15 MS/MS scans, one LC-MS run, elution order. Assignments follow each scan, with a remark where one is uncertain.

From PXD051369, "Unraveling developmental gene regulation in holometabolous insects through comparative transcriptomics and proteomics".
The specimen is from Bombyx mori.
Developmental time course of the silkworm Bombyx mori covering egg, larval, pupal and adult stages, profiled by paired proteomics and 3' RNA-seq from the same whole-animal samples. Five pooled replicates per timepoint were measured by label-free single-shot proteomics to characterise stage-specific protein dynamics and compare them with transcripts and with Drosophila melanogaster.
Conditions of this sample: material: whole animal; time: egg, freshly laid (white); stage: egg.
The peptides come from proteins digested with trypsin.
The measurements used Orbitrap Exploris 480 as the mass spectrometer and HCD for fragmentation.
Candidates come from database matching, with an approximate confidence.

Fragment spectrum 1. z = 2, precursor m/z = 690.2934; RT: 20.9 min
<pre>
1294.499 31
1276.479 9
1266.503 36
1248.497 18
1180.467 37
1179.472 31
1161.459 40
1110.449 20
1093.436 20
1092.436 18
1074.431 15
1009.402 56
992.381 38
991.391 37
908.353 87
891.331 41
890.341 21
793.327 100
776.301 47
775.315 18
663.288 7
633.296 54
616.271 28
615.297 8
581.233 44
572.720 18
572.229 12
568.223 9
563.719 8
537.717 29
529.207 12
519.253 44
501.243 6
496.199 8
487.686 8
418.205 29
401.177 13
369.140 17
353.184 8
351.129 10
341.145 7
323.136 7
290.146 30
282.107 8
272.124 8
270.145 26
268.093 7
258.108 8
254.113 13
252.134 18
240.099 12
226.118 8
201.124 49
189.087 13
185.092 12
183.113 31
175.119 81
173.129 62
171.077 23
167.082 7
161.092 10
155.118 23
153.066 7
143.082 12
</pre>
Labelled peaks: y(1) +R (175.119), y(2) +D (290.146), y(3) +Q (418.205), y(4) +T (519.253), y(5) +N (633.296), y(6) +C[Carbamidomethyl] (793.327), y(7) +D (908.353), y(8) +T (1009.402), y(9) +T (1110.449), y(10) +S[Dehydrated] (1179.472), y(11) +S (1266.503), b(2) +LS (201.124), b(3) +S[Dehydrated] (270.145), y(3)-NH3 (401.177), y(4)-H2O (501.243), y(5)-NH3 (616.271), y(6)-H2O (775.315), y(6)-NH3 (776.301), y(7)-H2O (890.341), y(7)-NH3 (891.331), y(8)-H2O (991.391), y(8)-NH3 (992.381), y(8)-H2O^2+ (496.199), y(9)-H2O (1092.436), y(10)-H2O (1161.459), y(10)-H2O^2+ (581.233), y(11)-H2O (1248.497), b(2)-H2O (183.113), b(3)-H2O (252.134), b(4)-H2O (353.184), a(2) (173.129), S[Dehydrated]T-CO internal (143.082), S[Dehydrated]T-H2O internal (153.066), S[Dehydrated]T internal (171.077), SS[Dehydrated]T-H2O internal (240.099), S[Dehydrated]TT-H2O internal (254.113), SS[Dehydrated]T internal (258.108), S[Dehydrated]TT internal (272.124), y(9)-H2O M+1 (1093.436), y(10) M+1 (1180.467)
Proposed peptide: LSS[Dehydrated]TTDC[Carbamidomethyl]NTQDR
Conf.: moderate
Runners-up: LSST[Dehydrated]TDC[Carbamidomethyl]NTQDR - very low

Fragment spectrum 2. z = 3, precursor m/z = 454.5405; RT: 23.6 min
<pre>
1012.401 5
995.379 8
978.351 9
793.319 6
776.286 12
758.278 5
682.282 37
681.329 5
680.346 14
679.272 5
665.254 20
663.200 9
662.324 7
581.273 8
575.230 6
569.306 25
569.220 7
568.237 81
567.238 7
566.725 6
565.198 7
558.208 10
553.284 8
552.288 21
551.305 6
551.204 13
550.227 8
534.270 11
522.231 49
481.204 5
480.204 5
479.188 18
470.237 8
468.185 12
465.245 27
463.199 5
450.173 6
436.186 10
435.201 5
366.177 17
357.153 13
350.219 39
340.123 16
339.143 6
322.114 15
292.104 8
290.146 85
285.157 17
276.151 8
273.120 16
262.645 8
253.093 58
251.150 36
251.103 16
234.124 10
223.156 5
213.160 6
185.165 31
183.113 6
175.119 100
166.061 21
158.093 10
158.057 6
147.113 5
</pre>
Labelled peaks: y(1) +R (175.119), y(2) +D (290.146), y(4) +N[Deamidated]Y (568.237), y(5) +N (682.282), y(8) +DSQ (1012.401), y(9)^2+ +H (575.230), b(2) +VI (213.160), b(3) +H (350.219), b(4) +D (465.245), b(5) +S (552.288), b(6) +Q (680.346), y(1)-NH3 (158.093), y(2)-NH3 (273.120), y(3)-H2O (435.201), y(3)-NH3 (436.186), y(4)-H2O (550.227), y(4)-NH3 (551.204), y(5)-NH3 (665.254), y(6)-NH3 (793.319), y(8)-NH3 (995.379), y(9)-NH3^2+ (566.725), b(5)-H2O (534.270), b(6)-H2O (662.324), a(2) (185.165), IH-CO internal (223.156), IH internal (251.150), HD internal (253.093), HDS-H2O internal (322.114), HDS internal (340.123), IHD internal (366.177), HDSQ internal (468.185)
Proposed peptide: VIHDSQNN[Deamidated]YDR
Conf.: high
Chemical formula: C56H84N18O22

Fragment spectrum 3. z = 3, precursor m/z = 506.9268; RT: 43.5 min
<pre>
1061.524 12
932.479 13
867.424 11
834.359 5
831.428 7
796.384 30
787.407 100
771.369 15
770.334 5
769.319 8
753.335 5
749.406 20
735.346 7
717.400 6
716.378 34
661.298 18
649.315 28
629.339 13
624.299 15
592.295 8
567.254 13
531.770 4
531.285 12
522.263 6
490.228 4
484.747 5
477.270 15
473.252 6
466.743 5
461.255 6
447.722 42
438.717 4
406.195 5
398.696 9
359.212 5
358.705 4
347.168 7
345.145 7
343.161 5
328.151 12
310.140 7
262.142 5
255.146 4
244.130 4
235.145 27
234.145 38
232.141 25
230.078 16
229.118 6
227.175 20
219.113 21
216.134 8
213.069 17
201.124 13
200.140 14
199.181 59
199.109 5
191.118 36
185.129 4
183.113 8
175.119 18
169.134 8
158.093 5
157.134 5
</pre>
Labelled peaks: y(1) +R (175.119), y(4) +ENI (531.285), y(6)^2+ +GK (358.705), y(7) +D (831.428), y(8) +T (932.479), y(8)^2+ (466.743), y(9) +E (1061.524), b(2) +LD (229.118), b(3) +N (343.161), y(1)-NH3 (158.093), y(9)-H2O^2+ (522.263), a(2) (201.124)
Proposed peptide: LDNIETDGKENIR selected as M+2
Conf.: high
Chemical formula: C62H105N19O25

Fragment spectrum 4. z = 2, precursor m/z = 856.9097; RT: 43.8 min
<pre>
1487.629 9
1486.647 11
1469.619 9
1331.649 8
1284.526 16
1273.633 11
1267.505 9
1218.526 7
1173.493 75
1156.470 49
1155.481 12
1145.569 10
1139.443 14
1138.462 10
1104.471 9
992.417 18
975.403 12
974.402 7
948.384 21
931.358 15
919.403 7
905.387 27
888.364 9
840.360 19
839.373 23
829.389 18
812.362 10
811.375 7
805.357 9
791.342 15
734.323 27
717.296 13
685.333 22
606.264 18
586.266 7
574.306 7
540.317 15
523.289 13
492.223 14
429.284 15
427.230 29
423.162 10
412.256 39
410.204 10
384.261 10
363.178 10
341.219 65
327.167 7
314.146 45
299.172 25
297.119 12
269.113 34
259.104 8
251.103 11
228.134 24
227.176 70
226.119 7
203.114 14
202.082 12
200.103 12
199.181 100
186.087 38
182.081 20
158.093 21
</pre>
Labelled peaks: y(1) +Y (182.081), y(2) +S (269.113), y(8) (948.384), y(10) +PQ (1173.493), b(2) +IL (227.176), b(3) +N (341.219), b(4) +A (412.256), b(5) +Q (540.317), b(10) (1145.569), b(11) +Q (1273.633), y(2)-H2O (251.103), y(8)-NH3 (931.358), y(10)-H2O (1155.481), y(10)-NH3 (1156.470), y(11)-NH3 (1284.526), y(13)-NH3 (1469.619), b(5)-NH3 (523.289), a(2) (199.181), a(4) (384.261), NA-CO internal (158.093), NA internal (186.087), AQ internal (200.103), NS internal (202.082), QP internal (226.119), LN internal (228.134), GNS internal (259.104), LNA internal (299.172), NAQ internal (314.146), PQH internal (363.178), LNAQ internal (427.230), PQHE internal (492.223), PQHEN internal (606.264), PQHENQ internal (734.323)
Proposed peptide: ILNAQPQHENQGNSY
Conf.: high
Chemical formula: C72H109N23O26
Specificity: one end was not made by the enzyme

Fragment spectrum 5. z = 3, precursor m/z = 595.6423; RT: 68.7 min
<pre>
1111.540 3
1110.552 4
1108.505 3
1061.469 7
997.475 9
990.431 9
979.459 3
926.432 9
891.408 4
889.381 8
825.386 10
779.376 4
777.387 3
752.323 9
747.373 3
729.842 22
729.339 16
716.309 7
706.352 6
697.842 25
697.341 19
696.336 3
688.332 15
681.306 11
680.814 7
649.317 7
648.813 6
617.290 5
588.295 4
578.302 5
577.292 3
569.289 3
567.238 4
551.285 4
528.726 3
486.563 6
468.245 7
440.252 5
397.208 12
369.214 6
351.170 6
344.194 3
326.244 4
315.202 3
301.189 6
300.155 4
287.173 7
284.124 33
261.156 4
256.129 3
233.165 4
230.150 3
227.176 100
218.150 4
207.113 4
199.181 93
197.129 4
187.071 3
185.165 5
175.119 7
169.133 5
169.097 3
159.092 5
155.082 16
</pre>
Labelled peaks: y(3) +GM[Oxidation]K (351.170), y(5) +SE (567.238), y(5)^2+ (284.124), y(7) +AN (752.323), y(8) +H (889.381), y(9) +T (990.431), y(10) +A (1061.469), y(13)^2+ +GEL (680.814), y(14)^2+ +P (729.339), y(14)^3+ (486.563), b(2) +LL (227.176), b(3) +V (326.244), y(2)-CH4SO (230.150), y(3)-CH4SO (287.173), y(6)-CH4SO (617.290), y(8)-CH4SO (825.386), y(9)-CH4SO (926.432), y(10)-CH4SO (997.475), y(11)-CH4SO (1110.552), y(13)-CH4SO^2+ (648.813), y(14)-CH4SO^2+ (697.341), a(2) (199.181), PG internal (155.082), VP-CO internal (169.133), GE internal (187.071), VP internal (197.129), GEL internal (300.155), PGEL internal (397.208), PGELA internal (468.245), PGELAT internal (569.289), y(13)-CH4SO^2+ M+1 (649.317), y(14)-CH4SO^2+ M+1 (697.842), y(14)^2+ M+1 (729.842)
Proposed peptide: LLVPGELATHANSEGM[Oxidation]K selected as M+2
Conf.: very high
Chemical formula: C76H127N21O26S

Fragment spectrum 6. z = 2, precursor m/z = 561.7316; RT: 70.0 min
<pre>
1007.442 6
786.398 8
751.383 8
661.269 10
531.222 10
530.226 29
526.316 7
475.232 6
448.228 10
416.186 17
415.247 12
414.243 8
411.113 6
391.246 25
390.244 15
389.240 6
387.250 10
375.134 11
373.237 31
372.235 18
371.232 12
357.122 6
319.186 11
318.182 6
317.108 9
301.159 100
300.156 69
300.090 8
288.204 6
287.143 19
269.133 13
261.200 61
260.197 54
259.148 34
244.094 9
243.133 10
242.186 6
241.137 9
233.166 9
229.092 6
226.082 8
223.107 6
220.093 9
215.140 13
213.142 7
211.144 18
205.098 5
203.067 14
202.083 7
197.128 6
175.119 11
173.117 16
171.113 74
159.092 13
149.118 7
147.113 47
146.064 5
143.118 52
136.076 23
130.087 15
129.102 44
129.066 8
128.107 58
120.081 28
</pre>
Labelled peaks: y(2) +NS (220.093), b(2) +[Acetyl]-LM (287.143), b(3) +E (416.186), b(4) +N (530.226), b(5) +M (661.269), y(2)-H2O (202.083), y(2)-NH3 (203.067), y(3)-NH3 (317.108), b(2)-H2O (269.133), a(1) (128.107), a(2) (259.148)
Proposed peptide: [Acetyl]-LMENMQNNS
Conf.: moderate

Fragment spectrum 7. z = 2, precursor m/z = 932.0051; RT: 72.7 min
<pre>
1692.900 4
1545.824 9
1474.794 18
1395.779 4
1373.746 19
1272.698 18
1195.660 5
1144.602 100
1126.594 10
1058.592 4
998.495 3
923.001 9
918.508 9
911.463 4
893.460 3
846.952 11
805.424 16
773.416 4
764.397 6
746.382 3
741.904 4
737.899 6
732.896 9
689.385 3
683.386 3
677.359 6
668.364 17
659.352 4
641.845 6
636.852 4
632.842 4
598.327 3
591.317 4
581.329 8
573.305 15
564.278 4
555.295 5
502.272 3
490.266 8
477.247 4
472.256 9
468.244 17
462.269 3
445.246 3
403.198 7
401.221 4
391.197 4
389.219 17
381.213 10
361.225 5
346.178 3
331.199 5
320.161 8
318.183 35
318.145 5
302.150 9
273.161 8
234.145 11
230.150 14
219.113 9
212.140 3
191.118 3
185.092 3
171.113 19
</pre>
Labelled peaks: y(2) +SK (234.145), y(3) +F (381.213), y(4) +S (468.244), y(5) +L (581.329), y(6) +S (668.364), y(7) +H (805.424), y(8) +I (918.508), y(10) +PE (1144.602), y(11) +K (1272.698), y(11)^2+ (636.852), y(12) +T (1373.746), y(13) +T (1474.794), y(13)^2+ (737.899), y(14) +A (1545.824), y(14)^2+ (773.416), y(15) +F (1692.900), y(15)^2+ (846.952), b(2) +AV (171.113), b(3) +F (318.183), b(4) +A (389.219), b(5) +T (490.266), b(6) +T (591.317), b(10) (1058.592), b(11) +H (1195.660), b(11)^2+ (598.327), b(12)^2+ +S (641.845), b(13) +L (1395.779), b(14)^2+ +S (741.904), y(10)-H2O (1126.594), b(5)-H2O (472.256), b(6)-H2O (573.305), b(12)-H2O^2+ (632.842), b(13)-H2O^2+ (689.385), b(14)-H2O^2+ (732.896), a(4) (361.225), a(5) (462.269), prec-H2O^2+ (923.001), FA-CO internal (191.118), TK-H2O internal (212.140), FA internal (219.113), TK internal (230.150), FAT-H2O internal (302.150), FAT internal (320.161), TTK internal (331.199), PEIH internal (477.247), PEIHS internal (564.278), PEIHSL internal (677.359)
Proposed peptide: AVFATTKPEIHSLSFSK
Conf.: very high
Chemical formula: C86H135N21O25
Specificity: one end was not made by the enzyme

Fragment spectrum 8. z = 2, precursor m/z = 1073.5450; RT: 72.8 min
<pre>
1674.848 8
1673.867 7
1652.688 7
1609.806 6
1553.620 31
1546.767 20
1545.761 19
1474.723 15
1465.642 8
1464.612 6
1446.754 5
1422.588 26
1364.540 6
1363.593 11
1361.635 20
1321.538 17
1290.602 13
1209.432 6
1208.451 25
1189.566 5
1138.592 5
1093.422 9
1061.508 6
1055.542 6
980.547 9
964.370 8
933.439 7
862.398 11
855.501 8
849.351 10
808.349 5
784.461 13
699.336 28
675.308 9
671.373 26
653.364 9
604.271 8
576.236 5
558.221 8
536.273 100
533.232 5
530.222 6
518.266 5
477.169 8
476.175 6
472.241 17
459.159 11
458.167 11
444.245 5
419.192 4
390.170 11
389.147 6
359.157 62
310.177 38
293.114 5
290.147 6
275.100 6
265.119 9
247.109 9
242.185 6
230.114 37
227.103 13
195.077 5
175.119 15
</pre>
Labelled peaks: y(2) +YK (310.177), y(4) +PE (536.273), y(5) +Y (699.336), y(6) +Y (862.398), y(7) +A (933.439), y(9) +QQ (1189.566), y(10) +T (1290.602), y(11) +A (1361.635), y(12) +L (1474.723), y(13) +A (1545.761), y(14) +K (1673.867), b(2) +TQ (230.114), b(3) +E (359.157), b(4) +L (472.241), b(6) +KA (671.373), b(7) +L (784.461), b(8) +A (855.501), b(13) (1446.754), y(4)-H2O (518.266), b(6)-H2O (653.364), a(4) (444.245), PE internal (227.103), LK internal (242.185), EY-CO internal (265.119), EY internal (293.114), YPE internal (390.170), y(13) M+1 (1546.767)
Proposed peptide: TQELKALATQQAYYPEYK selected as M+1
Conf.: very high
Chemical formula: C98H149N23O31

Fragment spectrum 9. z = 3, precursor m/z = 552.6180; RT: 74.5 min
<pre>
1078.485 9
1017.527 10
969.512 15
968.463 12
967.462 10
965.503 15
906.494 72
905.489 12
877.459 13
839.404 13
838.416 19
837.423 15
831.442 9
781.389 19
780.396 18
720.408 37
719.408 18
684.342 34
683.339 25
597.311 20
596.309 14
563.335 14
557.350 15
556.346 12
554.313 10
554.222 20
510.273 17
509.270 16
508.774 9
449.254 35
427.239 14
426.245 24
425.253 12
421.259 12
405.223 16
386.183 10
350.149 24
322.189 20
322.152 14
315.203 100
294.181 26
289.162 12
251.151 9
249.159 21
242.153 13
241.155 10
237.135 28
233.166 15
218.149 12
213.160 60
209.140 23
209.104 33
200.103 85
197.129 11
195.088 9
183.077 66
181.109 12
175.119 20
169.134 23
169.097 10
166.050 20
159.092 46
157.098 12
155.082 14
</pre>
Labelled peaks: y(2) +FK (294.181), y(5) +GSA (509.270), y(6) +S (596.309), y(7) +S (683.339), y(8) +P (780.396), y(9) +G (837.423), b(2) +[Delta:H(2)C(2)]-TL (241.155), b(4) +AH (449.254), a(2) (213.160), a(4) (421.259)
Proposed peptide: [Delta:H(2)C(2)]-TLAHLQEGPSSGSAFK
Conf.: moderate

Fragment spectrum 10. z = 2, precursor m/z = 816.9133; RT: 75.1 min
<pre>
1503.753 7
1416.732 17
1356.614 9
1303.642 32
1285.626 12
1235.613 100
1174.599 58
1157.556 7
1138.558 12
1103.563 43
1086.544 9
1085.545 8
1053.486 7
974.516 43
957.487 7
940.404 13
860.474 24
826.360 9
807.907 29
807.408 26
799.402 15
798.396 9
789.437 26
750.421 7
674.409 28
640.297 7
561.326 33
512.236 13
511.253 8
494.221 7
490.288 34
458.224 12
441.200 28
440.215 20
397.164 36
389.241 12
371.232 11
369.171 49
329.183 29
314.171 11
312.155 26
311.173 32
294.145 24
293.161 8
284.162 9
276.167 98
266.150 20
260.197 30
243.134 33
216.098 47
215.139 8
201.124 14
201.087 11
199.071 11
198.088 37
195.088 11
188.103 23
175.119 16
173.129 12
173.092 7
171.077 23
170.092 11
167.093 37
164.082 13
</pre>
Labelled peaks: y(2) +LK (260.197), y(3) +E (389.241), y(4) +T (490.288), y(5) +A (561.326), y(6) +L (674.409), y(7) +D (789.437), y(8) +A (860.474), y(9) +N (974.516), y(10) +E (1103.563), y(11) +A (1174.599), y(12) +E (1303.642), y(13) +L (1416.732), y(14) +S (1503.753), b(2) +QS (216.098), b(3) +L (329.183), b(4) +E (458.224), y(3)-H2O (371.232), y(9)-NH3 (957.487), y(10)-H2O (1085.545), y(10)-NH3 (1086.544), y(12)-H2O (1285.626), b(2)-H2O (198.088), b(2)-NH3 (199.071), b(3)-H2O (311.173), b(3)-NH3 (312.155), b(4)-H2O (440.215), b(4)-NH3 (441.200), b(5)-H2O (511.253), b(5)-NH3 (512.236), b(6)-H2O (640.297), b(8)-NH3 (826.360), b(9)-H2O (940.404), b(10)-H2O (1053.486), a(2) (188.103), prec-H2O^2+ (807.408), AT internal (173.092), SL-CO internal (173.129), EA internal (201.087), SL internal (201.124), LE-CO internal (215.139), LE internal (243.134), LEA internal (314.171), prec-H2O^2+ M+1 (807.907)
Proposed peptide: QSLEAENADLATELK selected as M+1
Conf.: very high
Chemical formula: C68H114N18O28

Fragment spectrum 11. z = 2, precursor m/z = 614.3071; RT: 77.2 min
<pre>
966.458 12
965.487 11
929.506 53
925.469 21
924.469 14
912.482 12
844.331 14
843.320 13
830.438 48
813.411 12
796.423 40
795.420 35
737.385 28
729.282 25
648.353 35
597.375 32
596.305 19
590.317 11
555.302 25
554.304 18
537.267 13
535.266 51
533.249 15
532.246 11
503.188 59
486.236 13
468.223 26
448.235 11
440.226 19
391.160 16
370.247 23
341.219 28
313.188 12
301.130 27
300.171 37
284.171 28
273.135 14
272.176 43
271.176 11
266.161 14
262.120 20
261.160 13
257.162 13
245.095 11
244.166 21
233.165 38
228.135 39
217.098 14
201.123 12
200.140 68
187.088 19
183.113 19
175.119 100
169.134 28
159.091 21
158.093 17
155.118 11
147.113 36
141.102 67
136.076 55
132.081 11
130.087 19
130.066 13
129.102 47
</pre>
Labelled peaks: y(1) +K (147.113), y(5) (590.317), y(6) +F (737.385), y(8) +EV (965.487), b(2) +FN (262.120), b(3) +E (391.160), y(1)-H2O (129.102), y(1)-NH3 (130.087), b(2)-NH3 (245.095)
Proposed peptide: FNEVFENLSK selected as M+1
Conf.: moderate

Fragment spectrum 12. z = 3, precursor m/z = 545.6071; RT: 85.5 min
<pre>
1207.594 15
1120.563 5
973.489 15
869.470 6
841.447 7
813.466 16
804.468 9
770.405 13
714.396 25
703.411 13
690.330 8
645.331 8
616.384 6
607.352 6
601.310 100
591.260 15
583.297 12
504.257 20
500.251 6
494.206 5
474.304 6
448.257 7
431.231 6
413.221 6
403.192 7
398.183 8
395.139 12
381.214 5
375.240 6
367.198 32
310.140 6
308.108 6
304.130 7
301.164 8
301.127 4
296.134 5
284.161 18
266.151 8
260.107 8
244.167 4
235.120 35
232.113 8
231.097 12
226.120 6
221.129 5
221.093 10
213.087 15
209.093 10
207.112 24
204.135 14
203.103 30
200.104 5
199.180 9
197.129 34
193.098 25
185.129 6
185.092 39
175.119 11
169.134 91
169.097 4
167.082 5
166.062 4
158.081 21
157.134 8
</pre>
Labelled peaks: y(2) +GK (204.135), y(3) +Y (367.198), y(4) +H (504.257), y(5) +P (601.310), y(6) +L (714.396), y(7) +V (813.466), y(8) +C[Carbamidomethyl] (973.489), y(9) +F (1120.563), y(10) +S (1207.594), b(2) +ET (231.097), b(2)-H2O (213.087), b(3)-H2O (310.140), a(2) (203.103), PVS-H2O internal (266.151), PVS internal (284.161), SFC[Carbamidomethyl] internal (395.139), PHY internal (398.183), PVSF internal (431.231), VSFC[Carbamidomethyl] internal (494.206), PVSFC[Carbamidomethyl] internal (591.260), PVSFC[Carbamidomethyl]V internal (690.330)
Proposed peptide: ETPVSFC[Carbamidomethyl]VLPHYGK selected as M+1
Conf.: very high
Chemical formula: C75H112N18O21S

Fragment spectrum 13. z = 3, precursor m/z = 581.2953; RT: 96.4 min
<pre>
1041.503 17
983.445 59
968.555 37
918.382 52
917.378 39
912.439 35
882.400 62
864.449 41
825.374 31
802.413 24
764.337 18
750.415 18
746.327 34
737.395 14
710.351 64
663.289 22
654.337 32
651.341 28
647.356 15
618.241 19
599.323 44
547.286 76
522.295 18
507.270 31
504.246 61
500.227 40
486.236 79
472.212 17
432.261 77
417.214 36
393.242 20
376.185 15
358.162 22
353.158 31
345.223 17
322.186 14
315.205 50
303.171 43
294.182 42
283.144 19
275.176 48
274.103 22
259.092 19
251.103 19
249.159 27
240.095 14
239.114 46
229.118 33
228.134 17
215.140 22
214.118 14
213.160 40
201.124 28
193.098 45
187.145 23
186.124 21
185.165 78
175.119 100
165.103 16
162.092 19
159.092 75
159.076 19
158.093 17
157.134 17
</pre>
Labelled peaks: y(2) +FK (294.182), y(4) +EV (522.295), y(5) +E (651.341), y(6) +V (750.415), y(7) +N (864.449), b(2) +TH (239.114), b(3) +N (353.158), b(4) +F (500.227), b(5) +Y (663.289), b(6) +T (764.337), b(6)-H2O (746.327)
Proposed peptide: THNFYTLNVEEVFK selected as M+1
Conf.: very high
Chemical formula: C81H117N19O24

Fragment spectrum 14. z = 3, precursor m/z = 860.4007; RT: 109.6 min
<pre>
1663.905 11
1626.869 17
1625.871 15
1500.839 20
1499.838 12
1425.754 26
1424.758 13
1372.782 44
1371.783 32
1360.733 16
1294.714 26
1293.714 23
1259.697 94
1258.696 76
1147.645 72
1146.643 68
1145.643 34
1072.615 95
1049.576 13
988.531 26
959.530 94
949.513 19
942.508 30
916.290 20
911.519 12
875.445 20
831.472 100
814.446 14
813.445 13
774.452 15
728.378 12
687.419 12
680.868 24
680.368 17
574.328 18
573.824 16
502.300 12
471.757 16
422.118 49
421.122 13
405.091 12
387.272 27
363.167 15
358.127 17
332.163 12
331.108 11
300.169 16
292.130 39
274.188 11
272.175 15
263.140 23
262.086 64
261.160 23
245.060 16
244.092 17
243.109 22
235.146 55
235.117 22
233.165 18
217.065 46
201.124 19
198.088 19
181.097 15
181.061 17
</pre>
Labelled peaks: nothing assigned
Proposed peptide: no peptide assigned

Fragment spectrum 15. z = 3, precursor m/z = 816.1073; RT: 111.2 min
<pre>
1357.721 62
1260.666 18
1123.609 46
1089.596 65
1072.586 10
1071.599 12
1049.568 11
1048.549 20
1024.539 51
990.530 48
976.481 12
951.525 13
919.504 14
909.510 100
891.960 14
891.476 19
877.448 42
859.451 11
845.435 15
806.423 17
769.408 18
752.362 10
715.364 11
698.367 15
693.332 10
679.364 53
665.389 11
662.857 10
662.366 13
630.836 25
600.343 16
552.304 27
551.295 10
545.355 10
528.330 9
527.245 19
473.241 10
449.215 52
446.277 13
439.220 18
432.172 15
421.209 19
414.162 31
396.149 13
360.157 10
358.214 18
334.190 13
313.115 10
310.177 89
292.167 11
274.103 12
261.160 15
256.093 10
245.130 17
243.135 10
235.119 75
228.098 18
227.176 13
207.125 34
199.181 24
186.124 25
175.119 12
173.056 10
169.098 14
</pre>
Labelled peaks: y(2) +YK (310.177), y(3) +E (439.220), y(4) +L (552.304), y(5) +I (665.389), y(7) +PF (909.510), y(8) +D (1024.539), y(9) +V (1123.609), y(10) +H (1260.666), y(10)^2+ (630.836), y(11) +P (1357.721), y(11)^2+ (679.364), y(15)^2+ (951.525), b(2) +DG (173.056), b(3) +T (274.103), b(5) +GT (432.172), b(8) +IK[Carbamidomethyl]F (877.448), b(9) +L (990.530), b(10) +V (1089.596), b(14)^2+ (769.408), b(16)^2+ +PF (891.476), y(2)-H2O (292.167), y(3)-H2O (421.209), b(3)-H2O (256.093), b(4)-H2O (313.115), b(5)-H2O (414.162), b(6)-H2O (527.245), IL-CO internal (199.181), PH-CO internal (207.125), IL internal (227.176), PH internal (235.119), LE internal (243.135), PF internal (245.130), FL internal (261.160), VPH internal (334.190), PFI internal (358.214), DPF internal (360.157), IK[Carbamidomethyl]F internal (446.277), PHVD internal (449.215), DPFI internal (473.241), PFILE internal (600.343)
Proposed peptide: DGTGTIK[Carbamidomethyl]FLVPHVDPFILEYK
Conf.: moderate